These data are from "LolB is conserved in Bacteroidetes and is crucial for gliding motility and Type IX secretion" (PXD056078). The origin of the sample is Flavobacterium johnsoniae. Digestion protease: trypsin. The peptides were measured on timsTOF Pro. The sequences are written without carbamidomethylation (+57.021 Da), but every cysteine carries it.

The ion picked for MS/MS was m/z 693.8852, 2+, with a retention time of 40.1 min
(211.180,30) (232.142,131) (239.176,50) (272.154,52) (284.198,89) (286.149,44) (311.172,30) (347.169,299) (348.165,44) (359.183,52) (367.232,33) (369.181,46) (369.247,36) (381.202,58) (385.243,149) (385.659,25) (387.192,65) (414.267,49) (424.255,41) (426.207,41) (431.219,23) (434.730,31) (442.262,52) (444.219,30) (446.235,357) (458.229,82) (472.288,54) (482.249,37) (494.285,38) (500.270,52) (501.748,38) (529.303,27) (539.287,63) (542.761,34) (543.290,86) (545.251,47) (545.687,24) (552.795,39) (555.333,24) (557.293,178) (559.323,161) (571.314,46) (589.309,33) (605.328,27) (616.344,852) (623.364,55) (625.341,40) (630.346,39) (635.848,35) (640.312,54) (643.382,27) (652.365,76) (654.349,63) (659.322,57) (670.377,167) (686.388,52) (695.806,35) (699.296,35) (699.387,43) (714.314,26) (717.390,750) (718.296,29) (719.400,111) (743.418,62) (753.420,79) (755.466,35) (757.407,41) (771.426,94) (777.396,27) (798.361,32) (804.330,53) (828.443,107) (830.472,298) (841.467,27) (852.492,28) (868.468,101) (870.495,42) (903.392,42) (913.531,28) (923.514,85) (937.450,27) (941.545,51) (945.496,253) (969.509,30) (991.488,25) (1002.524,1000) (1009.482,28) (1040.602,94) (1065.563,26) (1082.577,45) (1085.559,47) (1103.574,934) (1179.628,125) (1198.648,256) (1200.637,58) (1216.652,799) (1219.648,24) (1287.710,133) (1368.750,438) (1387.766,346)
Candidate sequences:
  VALTGDLTGIVN(deam)GR | 0.99
Modified residues: deamidation on N12
Chemical formula: C59H103N17O21
Matched intensity: 69%
Bonds covered: 12 of 13
Observed mass: 1385.756 Da
Stretches of unproven order: G13-R14
Fragment matches: 232.142 is y2 | 284.198 is b3 | 347.169 is y3 | 367.232 is b4-H2O | 385.243 is b4 | 424.255 is b5-H2O | 442.262 is b5 | 446.235 is y4 | 529.303 is a6 | 539.287 is b6-H2O | 543.290 is y11-H2O 2+ | 557.293 is b6 | 559.323 is y5 | 616.344 is y6 | 635.848 is y13-NH3 2+ | 652.365 is b7-H2O | 670.377 is b7 | 699.387 is y7-H2O | 717.390 is y7 | 753.420 is b8-H2O | 771.426 is b8 | 828.443 is b9 | 830.472 is y8 | 913.531 is a10 | 923.514 is b10-H2O | 941.545 is b10 | 945.496 is y9 | 1002.524 is y10 | 1040.602 is b11 | 1085.559 is y11-H2O | 1103.574 is y11 | 1198.648 is y12-H2O | 1216.652 is y12 | 1287.710 is y13